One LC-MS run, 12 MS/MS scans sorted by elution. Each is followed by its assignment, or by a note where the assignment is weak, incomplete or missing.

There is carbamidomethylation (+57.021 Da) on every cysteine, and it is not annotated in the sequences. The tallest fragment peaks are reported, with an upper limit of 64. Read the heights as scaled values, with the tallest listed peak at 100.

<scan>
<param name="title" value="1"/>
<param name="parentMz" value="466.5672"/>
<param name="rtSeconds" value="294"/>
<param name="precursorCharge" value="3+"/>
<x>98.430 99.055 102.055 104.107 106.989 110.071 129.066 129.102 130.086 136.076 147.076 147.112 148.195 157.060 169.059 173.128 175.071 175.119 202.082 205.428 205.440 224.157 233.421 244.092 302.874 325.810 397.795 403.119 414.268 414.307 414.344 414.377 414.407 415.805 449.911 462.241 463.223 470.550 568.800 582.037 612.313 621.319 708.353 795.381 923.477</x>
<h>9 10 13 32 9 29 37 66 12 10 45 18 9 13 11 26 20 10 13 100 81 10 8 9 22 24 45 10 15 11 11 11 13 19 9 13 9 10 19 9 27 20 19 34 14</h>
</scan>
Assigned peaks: 129.102 [y1-H2O], 130.086 [y1-NH3], 147.076 [a2], 147.112 [y1], 157.060 [b2-H2O], 175.071 [b2], 202.082 [internal-SGG], 244.092 [b3-H2O], 462.241 [y10++], 568.800 [y13++], 612.313 [y14++], 621.319 [y7], 708.353 [y8], 795.381 [y9], 923.477 [y10]
Peptide call: SSSGGVKSSGGSSSVK (confidence 0.90)
Bonds covered: 7 of 15
Source protein: Keratin, type II cytoskeletal 1 (KRT1, P04264)
Cleavage: one end was not made by the enzyme
Order taken from the database: G4-V6, G10-V15

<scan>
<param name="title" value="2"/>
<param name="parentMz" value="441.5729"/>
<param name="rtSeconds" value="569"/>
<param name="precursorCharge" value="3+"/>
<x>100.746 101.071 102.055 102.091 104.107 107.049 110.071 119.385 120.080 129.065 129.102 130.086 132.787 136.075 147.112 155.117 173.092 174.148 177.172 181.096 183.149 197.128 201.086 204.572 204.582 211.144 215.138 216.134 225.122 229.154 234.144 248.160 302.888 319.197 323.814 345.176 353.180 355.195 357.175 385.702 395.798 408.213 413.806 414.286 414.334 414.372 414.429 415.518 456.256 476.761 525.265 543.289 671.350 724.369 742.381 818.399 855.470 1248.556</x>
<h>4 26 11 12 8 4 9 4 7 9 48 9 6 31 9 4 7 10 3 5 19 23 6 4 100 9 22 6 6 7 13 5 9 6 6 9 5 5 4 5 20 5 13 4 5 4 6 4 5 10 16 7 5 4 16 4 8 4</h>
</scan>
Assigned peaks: 101.071 [immonium Q], 102.055 [a1], 110.071 [immonium H], 129.102 [y1-H2O], 130.086 [y1-NH3], 147.112 [y1], 215.138 [a2], 225.122 [b2-H2O], 248.160 [y2], 319.197 [y3], 353.180 [b3-H2O], 456.256 [y4], 476.761 [y9++], 543.289 [y5], 671.350 [y6], 724.369 [y7-H2O], 742.381 [y7], 855.470 [y8]
Peptide call: EIQPLAQSHATK (confidence 0.99)
Bonds covered: 9 of 11
Source protein: Myoglobin (Mb, P04247)
Cleavage: one end was not made by the enzyme
Order taken from the database: E1-Q3

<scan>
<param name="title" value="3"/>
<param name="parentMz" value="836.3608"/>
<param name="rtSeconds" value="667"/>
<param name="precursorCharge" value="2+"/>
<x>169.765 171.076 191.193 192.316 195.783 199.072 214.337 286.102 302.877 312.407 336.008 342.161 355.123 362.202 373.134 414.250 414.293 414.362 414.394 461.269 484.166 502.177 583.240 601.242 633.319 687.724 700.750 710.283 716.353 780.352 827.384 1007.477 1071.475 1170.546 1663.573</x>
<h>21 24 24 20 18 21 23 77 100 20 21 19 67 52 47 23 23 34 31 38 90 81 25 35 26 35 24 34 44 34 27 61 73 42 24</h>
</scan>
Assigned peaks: 171.076 [b2], 286.102 [b3], 355.123 [b4-H2O], 362.202 [y3], 373.134 [b4], 461.269 [y4], 484.166 [b5-H2O], 502.177 [b5], 601.242 [b6], 633.319 [y6], 716.353 [y7-CH4SO], 780.352 [y7], 1007.477 [y9-CH4SO], 1071.475 [y9], 1170.546 [y10]
Peptide call: [+26.0157]-SGDSEVYQM[+15.9949]GDVSQK (confidence 0.90)
Bonds covered: 9 of 14
Source protein: Single-stranded DNA-binding protein, mitochondrial (Ssbp1, Q9CYR0)
Order taken from the database: S1-G2, Y7-Q8, G10-D11, S13-K15

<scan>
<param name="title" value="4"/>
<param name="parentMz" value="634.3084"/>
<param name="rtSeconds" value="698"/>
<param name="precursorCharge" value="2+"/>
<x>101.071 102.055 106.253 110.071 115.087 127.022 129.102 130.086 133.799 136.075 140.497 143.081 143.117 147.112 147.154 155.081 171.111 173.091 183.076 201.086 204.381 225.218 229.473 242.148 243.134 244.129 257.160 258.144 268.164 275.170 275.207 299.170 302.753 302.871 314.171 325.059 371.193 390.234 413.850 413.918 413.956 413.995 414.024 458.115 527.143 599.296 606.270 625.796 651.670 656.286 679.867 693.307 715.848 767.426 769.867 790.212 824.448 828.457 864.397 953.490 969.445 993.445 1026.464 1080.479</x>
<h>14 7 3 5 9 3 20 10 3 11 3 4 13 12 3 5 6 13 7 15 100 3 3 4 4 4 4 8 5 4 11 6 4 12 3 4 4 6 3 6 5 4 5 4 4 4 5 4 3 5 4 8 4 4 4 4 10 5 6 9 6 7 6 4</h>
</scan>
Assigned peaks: 101.071 [immonium Q], 102.055 [immonium E], 115.087 [a2], 129.102 [y1-H2O], 130.086 [y1-NH3], 143.081 [b2], 147.112 [y1], 242.148 [b3], 257.160 [y2-H2O], 258.144 [y2-NH3], 275.170 [y2], 371.193 [b4], 625.796 [parent-NH3++], 656.286 [y5], 864.397 [b8], 993.445 [b9], 1026.464 [y8]
Peptide call: AAVEQLTEEQK plus a sodium ion in place of a proton (+21.982 Da), site not determined (confidence 0.90)
Source protein: Troponin C, slow skeletal and cardiac muscles (Tnnc1, P19123)

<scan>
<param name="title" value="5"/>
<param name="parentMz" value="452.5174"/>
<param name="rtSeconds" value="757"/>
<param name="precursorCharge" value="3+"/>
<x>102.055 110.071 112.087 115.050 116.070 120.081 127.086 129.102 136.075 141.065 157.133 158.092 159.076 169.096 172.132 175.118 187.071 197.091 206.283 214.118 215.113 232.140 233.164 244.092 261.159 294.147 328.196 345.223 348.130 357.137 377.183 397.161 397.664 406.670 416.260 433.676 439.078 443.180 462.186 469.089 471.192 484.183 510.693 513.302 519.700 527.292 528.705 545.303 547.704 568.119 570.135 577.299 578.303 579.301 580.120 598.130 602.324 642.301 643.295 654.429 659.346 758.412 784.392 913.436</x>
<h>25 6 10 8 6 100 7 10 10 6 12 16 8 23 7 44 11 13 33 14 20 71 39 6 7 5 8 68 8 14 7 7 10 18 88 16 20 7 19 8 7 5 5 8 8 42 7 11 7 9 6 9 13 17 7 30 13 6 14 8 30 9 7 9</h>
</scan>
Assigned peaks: 102.055 [immonium E], 112.087 [immonium R-NH3], 115.050 [internal-GG], 158.092 [y1-NH3], 159.076 [internal-GE-CO], 175.118 [y1], 187.071 [internal-GE], 197.091 [b2-NH3], 214.118 [b2], 215.113 [y2-NH3], 232.140 [y2], 244.092 [internal-GGE], 328.196 [y3-NH3], 345.223 [y3], 416.260 [y4], 469.089 [b4], 527.292 [y5-H2O], 545.303 [y5], 570.135 [a5], 580.120 [b5-H2O], 598.130 [b5], 602.324 [y6], 659.346 [y7], 758.412 [y8]
Peptide call: VNSDEVGGEALGR, carrying an iron(III) ion in place of three protons (+52.911 Da) at an undetermined site (confidence 0.90)

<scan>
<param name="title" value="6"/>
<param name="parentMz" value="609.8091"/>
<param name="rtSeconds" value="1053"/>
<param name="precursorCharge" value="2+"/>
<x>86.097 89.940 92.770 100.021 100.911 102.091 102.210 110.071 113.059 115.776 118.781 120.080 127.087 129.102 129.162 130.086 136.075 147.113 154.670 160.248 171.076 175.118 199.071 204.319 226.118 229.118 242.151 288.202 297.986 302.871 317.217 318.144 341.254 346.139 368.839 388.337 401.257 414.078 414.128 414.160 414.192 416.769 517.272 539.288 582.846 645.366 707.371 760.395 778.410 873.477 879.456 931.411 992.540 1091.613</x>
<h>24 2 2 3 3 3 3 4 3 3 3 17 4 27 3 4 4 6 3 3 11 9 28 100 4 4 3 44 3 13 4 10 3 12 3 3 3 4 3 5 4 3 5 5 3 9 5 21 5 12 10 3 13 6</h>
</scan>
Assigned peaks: 86.097 [immonium L/I], 120.080 [immonium F], 171.076 [a2], 175.118 [y1], 199.071 [b2], 229.118 [internal-ID], 288.202 [y2], 318.144 [a3], 346.139 [b3], 517.272 [y4], 539.288 [y9++], 645.366 [y5], 760.395 [y6], 873.477 [y7], 931.411 [b8]
Peptide call: [+26.0157]-DGFIDKNDLR (confidence 0.85)
Bonds covered: 8 of 9
Source protein: Myosin regulatory light chain 2, ventricular/cardiac muscle isoform (Myl2, P51667)
Order taken from the database: N7-D8

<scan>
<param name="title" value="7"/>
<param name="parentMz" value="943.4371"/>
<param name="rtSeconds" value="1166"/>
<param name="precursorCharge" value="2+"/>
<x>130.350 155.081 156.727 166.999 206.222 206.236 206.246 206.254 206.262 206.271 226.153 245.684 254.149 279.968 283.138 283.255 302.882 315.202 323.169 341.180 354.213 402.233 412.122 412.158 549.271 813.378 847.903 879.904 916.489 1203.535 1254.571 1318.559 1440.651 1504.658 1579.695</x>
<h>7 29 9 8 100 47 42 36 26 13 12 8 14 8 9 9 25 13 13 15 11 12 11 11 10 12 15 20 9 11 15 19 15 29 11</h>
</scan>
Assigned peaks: 283.138 [b4], 315.202 [y3], 402.233 [y4], 549.271 [y5], 813.378 [y7], 1203.535 [y10], 1318.559 [y11], 1504.658 [y13]
Peptide call: GAPGVSVDM[+31.9898]NITYM[+15.9949]SPAK (confidence 0.40)

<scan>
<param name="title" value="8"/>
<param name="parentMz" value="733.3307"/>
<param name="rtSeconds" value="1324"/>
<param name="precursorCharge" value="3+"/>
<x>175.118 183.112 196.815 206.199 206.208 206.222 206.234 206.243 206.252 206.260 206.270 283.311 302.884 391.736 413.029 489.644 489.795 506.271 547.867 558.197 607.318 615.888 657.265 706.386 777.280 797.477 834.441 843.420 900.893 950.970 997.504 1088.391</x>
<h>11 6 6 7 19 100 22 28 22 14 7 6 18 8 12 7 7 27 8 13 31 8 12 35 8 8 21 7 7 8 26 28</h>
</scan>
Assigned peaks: 175.118 [y1], 506.271 [y4], 558.197 [b5], 607.318 [y5], 657.265 [b6], 706.386 [y6], 834.441 [y7], 997.504 [y8], 1088.391 [b10]
Peptide call: CPN[+0.9840]GQVDSNDIYQVTPAYR (confidence 0.85); else CPNGQ[+0.9840]VDSNDIYQVTPAYR (confidence 0.10)
The fragments leave the site open.
Bonds covered: 9 of 18
Source protein: Tubulointerstitial nephritis antigen-like (Tinagl1, Q99JR5)
Order taken from the database: C1-Q5, D7-D10, P16-Y18

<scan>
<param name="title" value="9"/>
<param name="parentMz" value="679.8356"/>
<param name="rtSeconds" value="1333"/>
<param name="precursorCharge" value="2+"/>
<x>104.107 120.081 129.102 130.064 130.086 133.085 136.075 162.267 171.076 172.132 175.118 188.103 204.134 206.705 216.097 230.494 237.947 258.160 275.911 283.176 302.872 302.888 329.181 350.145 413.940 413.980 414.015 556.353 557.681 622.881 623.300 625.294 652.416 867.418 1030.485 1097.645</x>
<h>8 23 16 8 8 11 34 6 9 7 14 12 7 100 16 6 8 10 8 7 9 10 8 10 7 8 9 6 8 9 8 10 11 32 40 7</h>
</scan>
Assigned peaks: 136.075 [immonium Y], 175.118 [y1], 188.103 [a2], 216.097 [b2], 329.181 [b3], 625.294 [y5], 867.418 [y7], 1030.485 [y8]
Peptide call: NTLYLEM[+31.9898]SSLR (confidence 0.85)
Bonds covered: 5 of 10
Order taken from the database: N1-T2, L5-E6, M7-L10

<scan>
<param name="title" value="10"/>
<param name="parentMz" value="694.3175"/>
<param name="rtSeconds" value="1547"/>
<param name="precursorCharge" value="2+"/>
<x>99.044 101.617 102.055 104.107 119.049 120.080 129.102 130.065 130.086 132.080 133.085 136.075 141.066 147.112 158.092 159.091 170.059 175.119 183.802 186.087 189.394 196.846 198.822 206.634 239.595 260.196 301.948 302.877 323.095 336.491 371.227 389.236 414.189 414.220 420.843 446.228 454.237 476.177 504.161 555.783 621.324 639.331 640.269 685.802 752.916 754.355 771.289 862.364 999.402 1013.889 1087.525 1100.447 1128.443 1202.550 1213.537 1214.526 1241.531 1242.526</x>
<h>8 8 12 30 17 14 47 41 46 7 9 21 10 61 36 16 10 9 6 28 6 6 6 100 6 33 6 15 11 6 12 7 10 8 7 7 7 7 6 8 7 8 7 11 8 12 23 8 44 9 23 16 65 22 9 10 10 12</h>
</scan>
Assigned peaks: 102.055 [immonium E], 129.102 [y1-H2O], 130.086 [y1-NH3], 136.075 [immonium Y], 147.112 [y1], 158.092 [a2], 186.087 [b2], 260.196 [y2], 371.227 [y3-H2O], 389.236 [y3], 621.324 [y5-H2O], 639.331 [y5], 685.802 [parent-NH3++], 754.355 [y6], 999.402 [b9], 1087.525 [y9], 1100.447 [a10], 1128.443 [b10], 1202.550 [y10], 1213.537 [a11], 1241.531 [b11], 1242.526 [b11 iso1]
Peptide call: NADGYIDLDELK, carrying a sodium ion in place of a proton (+21.982 Da) at an undetermined site (confidence 0.90)
Source protein: Troponin C, slow skeletal and cardiac muscles (Tnnc1, P19123)

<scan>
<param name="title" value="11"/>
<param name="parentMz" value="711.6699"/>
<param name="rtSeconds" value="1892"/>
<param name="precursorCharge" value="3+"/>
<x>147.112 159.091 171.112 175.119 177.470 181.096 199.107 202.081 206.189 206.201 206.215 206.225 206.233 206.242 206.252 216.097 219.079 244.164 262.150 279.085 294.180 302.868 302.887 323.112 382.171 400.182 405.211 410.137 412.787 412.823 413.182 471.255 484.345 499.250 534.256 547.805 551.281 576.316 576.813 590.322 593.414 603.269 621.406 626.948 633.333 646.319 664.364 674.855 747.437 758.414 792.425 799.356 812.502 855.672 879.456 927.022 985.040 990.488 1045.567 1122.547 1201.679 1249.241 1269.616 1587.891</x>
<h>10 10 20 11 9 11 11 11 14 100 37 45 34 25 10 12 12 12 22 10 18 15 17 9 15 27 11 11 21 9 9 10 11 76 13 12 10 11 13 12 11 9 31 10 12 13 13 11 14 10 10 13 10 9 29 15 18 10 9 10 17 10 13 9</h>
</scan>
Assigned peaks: 147.112 [y1], 171.112 [a2], 181.096 [b2-H2O], 199.107 [b2], 294.180 [y2], 382.171 [b4-H2O], 400.182 [b4], 405.211 [y3-H2O], 410.137 [internal-M[+15.9949]FD], 471.255 [a5], 499.250 [b5], 534.256 [y4-NH3], 551.281 [y4], 646.319 [b6], 664.364 [y5], 792.425 [y6], 879.456 [y7], 990.488 [y8-NH3], 1122.547 [y9], 1269.616 [y10]
Peptide call: [+26.0157]-ATSNVFAM[+15.9949]FDQSQIQEFK (confidence 0.90)
Bonds covered: 12 of 17
Order taken from the database: A1-T2, S3-N4, A7-M8, D10-Q11, Q15-E16

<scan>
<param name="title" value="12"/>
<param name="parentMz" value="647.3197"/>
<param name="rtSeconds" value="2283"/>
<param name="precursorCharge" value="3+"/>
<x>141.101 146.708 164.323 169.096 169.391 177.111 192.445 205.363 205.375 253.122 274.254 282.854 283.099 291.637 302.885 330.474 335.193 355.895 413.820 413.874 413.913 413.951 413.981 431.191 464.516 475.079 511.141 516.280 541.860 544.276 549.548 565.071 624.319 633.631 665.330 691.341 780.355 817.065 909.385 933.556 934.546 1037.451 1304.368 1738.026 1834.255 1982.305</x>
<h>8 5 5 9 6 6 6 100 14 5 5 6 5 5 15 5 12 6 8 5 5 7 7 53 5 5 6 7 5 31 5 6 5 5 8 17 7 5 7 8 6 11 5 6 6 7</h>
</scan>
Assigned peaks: 141.101 [a2], 169.096 [b2], 335.193 [y3], 431.191 [b4], 516.280 [a5], 544.276 [b5], 665.330 [y6], 691.341 [b6], 780.355 [y7], 909.385 [y8], 1037.451 [y10]
Peptide call: [+26.0157]-AAFDIFVLGAEDGCISTK (confidence 0.90)
Bonds covered: 9 of 17
Source protein: Troponin C, slow skeletal and cardiac muscles (Tnnc1, P19123)
Order taken from the database: A1-A2, F3-D4, V7-L8, G9-A10, G13-I15, S16-K18

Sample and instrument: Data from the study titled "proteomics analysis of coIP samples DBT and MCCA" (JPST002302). The sample originates from Mus musculus. The sample: genotype: wild type; treatment: anti-MCCA antibody pull-down. Digestion enzyme: trypsin. MS instrument: Q Exactive | fragmentation: HCD.